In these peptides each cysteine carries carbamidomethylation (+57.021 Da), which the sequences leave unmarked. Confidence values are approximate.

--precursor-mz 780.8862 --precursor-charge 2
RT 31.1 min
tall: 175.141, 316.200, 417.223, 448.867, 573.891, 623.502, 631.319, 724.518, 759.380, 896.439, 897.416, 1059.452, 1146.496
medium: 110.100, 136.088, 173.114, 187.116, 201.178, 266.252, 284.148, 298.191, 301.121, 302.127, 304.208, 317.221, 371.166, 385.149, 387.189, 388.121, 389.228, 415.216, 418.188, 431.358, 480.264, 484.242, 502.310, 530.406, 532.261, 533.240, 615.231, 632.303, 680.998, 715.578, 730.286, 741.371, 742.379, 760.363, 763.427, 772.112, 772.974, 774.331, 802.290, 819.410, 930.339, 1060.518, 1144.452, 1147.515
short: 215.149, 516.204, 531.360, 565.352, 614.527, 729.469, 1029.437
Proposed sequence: LSDVSYHQVDLER
How sure: possible, 60%
Other candidates: something else (possible, 40%)
Observed mass: 1559.758 Da
Fragment matches: 415.216 = b4, 742.379 = y6-NH3, 484.242 = b5-H2O

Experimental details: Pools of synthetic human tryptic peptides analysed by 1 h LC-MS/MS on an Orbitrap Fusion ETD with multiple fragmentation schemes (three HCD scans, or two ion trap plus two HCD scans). The sample: run type: standard. The fragments were produced by HCD. Material: synthetic peptides.